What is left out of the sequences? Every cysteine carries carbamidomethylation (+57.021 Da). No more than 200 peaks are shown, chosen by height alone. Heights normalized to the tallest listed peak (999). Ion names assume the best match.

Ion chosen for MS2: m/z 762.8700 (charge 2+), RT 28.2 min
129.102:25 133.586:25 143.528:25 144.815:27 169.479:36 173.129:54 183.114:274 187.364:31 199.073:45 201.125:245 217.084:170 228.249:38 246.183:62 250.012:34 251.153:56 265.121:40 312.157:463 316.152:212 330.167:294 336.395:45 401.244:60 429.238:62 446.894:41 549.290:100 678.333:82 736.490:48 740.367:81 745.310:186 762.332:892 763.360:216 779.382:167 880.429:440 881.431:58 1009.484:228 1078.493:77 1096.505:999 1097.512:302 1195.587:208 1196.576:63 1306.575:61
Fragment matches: 246.183 -> y2, 549.290 -> y5, 678.333 -> y6, 779.382 -> y7, 880.429 -> y8, 1009.484 -> y9, 1096.505 -> y10, 1195.587 -> y11, 201.125 -> b2, 330.167 -> b3, 429.238 -> b4, 129.102 -> y1-H2O, 1078.493 -> y10-H2O, 183.114 -> b2-H2O, 312.157 -> b3-H2O, 173.129 -> a2, 401.244 -> a4, 199.073 -> internal SE-H2O, 217.084 -> internal SE, 316.152 -> internal SEV, 881.431 -> y8 13C, 1097.512 -> y10 13C
Call: LSEVSETTESTDVK (prob. 0.99)
Molecular formula: C62H105N15O29 | Monoisotopic mass: 1523.7203 Da | Error: +3.4 ppm | Intensity explained: 70% | Taxon: Homo sapiens | Measured neutral mass: 1523.725 Da

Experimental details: Derived from Homo sapiens. Method used for fragmentation: HCD.